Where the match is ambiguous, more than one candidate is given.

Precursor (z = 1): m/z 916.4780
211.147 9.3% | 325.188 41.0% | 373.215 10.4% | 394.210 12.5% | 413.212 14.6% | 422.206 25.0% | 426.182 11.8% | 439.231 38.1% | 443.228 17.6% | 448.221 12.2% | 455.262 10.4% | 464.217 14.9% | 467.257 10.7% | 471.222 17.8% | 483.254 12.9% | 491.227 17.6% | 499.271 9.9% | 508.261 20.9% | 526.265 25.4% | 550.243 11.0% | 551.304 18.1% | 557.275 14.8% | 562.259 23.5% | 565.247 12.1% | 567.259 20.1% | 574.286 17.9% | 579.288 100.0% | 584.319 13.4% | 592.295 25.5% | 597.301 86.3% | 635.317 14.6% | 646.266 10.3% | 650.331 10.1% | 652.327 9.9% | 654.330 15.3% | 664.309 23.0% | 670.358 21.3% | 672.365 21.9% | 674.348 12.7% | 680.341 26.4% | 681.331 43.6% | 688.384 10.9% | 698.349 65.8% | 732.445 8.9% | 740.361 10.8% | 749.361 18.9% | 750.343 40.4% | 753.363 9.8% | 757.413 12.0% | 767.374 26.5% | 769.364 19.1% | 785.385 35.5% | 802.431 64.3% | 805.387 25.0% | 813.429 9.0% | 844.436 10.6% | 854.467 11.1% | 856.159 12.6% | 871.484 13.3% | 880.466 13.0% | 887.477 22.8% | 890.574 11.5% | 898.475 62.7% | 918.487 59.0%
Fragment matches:
y6: 592.30
y8: 802.43
b3: 325.19
b4: 439.23
b5: 526.27
b6: 597.30
b7: 698.35
b8: 785.39
y4-H2O: 373.22
y6-H2O: 574.29
b4-NH3: 422.21
b6-H2O: 579.29
b7-H2O: 680.34
b8-H2O: 767.37
a7: 670.36
int(PI): 211.15
int(PINSA): 483.25
Candidate sequences:
- NPINSATSI - high, 99%
PTMs: none
Elemental formula: C38H65N11O15
Precursor error: +5.0 ppm
Bond coverage: 7 of 8
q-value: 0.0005
Neutral mass: 915.471 Da

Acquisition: The sample was prepared from Homo sapiens. Sample details: material: pancreatic islets; clinical group: non-diabetic donor; treatment: none (untreated); extract: HLA class I-bound peptides (W6/32 immunoprecipitation). The analysis was done without digesting the sample with a protease. For these measurements the instrument was timsTOF SCP.